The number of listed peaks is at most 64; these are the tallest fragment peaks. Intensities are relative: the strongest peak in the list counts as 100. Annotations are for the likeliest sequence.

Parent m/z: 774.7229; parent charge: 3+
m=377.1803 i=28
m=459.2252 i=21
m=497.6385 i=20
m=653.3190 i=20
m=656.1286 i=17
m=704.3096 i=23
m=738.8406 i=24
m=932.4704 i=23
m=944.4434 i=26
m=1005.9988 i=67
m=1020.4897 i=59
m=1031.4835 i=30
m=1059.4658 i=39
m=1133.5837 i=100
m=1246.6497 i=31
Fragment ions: 1020.4897 = y9; 1133.5837 = y10; 932.4704 = y16++; 1005.9988 = y17++; 459.2252 = b4; 704.3096 = b6; 1059.4658 = b9-NH3
Peptide call: PDVFNMMLQILEDGRLTDSK (90%)
PTMs: none
Cleavages seen: 5 of 19
Measured neutral mass: 2321.147 Da
Residues whose order the peaks leave open: P1-V3, N5-M6, M7-I10, E12-K20

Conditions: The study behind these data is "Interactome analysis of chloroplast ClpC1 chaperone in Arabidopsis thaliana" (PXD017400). Source species: Arabidopsis thaliana. The peptides result from digestion with trypsin. The measurements were made on Q Exactive.